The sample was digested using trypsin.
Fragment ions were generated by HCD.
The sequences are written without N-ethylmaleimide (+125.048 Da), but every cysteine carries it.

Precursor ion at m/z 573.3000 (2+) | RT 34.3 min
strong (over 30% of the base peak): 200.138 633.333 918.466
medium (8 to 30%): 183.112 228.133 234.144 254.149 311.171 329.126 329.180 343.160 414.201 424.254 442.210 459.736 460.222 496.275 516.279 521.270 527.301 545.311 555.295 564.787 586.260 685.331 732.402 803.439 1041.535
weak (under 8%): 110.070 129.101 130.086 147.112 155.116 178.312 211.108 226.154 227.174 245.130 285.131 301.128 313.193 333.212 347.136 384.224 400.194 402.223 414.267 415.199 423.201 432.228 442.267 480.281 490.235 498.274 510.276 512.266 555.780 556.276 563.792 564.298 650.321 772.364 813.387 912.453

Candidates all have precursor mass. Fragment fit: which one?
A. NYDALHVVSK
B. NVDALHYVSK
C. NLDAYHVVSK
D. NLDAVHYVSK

D fits best. The b and y ion matches total 6 for A, 9 for B, 14 for C and 17 for D.

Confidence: high, 99%
Marked peaks: 110.070 -> immonium H; 129.101 -> y1-H2O; 130.086 -> y1-NH3; 147.112 -> y1; 200.138 -> a2; 211.108 -> b2-NH3; 228.133 -> b2; 234.144 -> y2; 301.128 -> internal-HY; 333.212 -> y3; 343.160 -> b3; 400.194 -> internal-VHY; 402.223 -> y7++; 414.201 -> b4; 459.736 -> y8++; 496.275 -> y4; 516.279 -> y9++; 564.298 -> p-H2O++; 564.787 -> p-NH3++; 633.333 -> y5; 650.321 -> b6; 732.402 -> y6; 803.439 -> y7; 813.387 -> b7; 912.453 -> b8; 918.466 -> y8